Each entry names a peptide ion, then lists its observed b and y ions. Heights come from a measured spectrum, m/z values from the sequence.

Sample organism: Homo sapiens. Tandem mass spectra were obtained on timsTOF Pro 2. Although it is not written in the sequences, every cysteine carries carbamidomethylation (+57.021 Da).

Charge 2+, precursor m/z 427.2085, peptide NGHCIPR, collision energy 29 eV
272.1717	80	y2
309.1306	41	b3
385.2558	91	y3
469.1612	27	b4
545.2864	100	y4
682.3453	59	y5

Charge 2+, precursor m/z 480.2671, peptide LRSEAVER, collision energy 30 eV
403.2299	85	y3
474.2671	42	y4
486.2671	27	b4
557.3042	72	b5
656.3726	34	b6
690.3417	23	y6
785.4152	100	b7

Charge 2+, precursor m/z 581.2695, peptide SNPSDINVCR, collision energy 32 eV
386.1670	83	b4
434.2180	26	y3
548.2609	23	y4
661.3450	49	y5
776.3719	23	y6
863.4040	43	y7
960.4567	100	y8

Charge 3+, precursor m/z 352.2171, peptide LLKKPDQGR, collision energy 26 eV
348.2262	57	b6++
360.1990	90	y3
475.2260	45	y4
572.2787	100	y5
700.3737	11	y6

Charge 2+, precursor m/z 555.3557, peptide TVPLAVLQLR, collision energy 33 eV
529.3456	29	y4
628.4141	95	y5
699.4512	59	y6
812.5353	14	y7
909.5880	100	y8

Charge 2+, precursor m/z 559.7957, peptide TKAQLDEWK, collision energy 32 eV
301.1870	11	b3
333.1921	53	y2
462.2347	53	y3
542.3297	100	b5
577.2617	28	y4
690.3457	27	y5
786.3992	55	b7
818.4043	61	y6
889.4414	51	y7

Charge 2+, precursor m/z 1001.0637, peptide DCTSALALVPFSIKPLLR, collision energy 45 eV
498.3398	30	y4
535.1817	22	b5
648.2657	40	b6
719.3029	31	b7
832.3869	35	b8
973.6193	23	y8
1070.6721	100	y9
1353.8617	12	y12

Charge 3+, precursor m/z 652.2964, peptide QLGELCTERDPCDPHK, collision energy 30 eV
242.1499	15	b2
284.1717	4	y2
299.1714	8	b3
377.1711	8	y6++
381.2245	100	y3
428.2140	8	b4
496.2514	17	y4
512.7351	19	y8++
541.2980	4	b5
577.2564	13	y9++
627.7802	20	y10++
650.3035	12	b11++
656.2820	21	y5
701.3287	11	b6
707.7955	4	y11++
730.3188	16	b12++
753.3348	16	y6
764.3376	16	y12++
787.8323	3	b13++
828.8589	17	y13++
857.3696	20	y14++
868.3618	3	y7
913.9116	15	y15++
1024.4629	7	y8
1254.5532	14	y10

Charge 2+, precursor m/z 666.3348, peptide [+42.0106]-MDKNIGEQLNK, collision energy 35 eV
261.1557	75	y2
374.2398	85	y3
417.1802	44	b3
531.2231	96	b4
644.3073	48	b5
688.3624	50	y6
701.3287	100	b6
801.4465	21	y7
830.3713	42	b7

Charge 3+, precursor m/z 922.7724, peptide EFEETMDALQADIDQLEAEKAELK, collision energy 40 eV
260.1969	51	y2
277.1183	11	b2
389.2395	12	y3
406.1609	81	b3
460.2766	54	y4
515.7926	10	y9++
535.2035	30	b4
579.8219	11	y10++
588.3715	10	y5
636.2512	46	b5
637.3353	37	y11++
693.8774	38	y12++
751.3909	32	y13++
786.9094	57	y14++
788.4512	100	y7
850.9387	10	y15++
882.3186	34	b7
907.4807	26	y16++
917.4938	13	y8
942.9993	44	y17++
953.3557	34	b8
1000.5128	34	y18++
1030.5779	68	y9
1066.0330	45	y19++
1066.4397	36	b9
1116.5569	64	y20++
1158.6365	33	y10
1181.0781	58	y21++
1245.5995	28	y22++
1273.6635	37	y11
1501.7744	42	y13
1572.8115	54	y14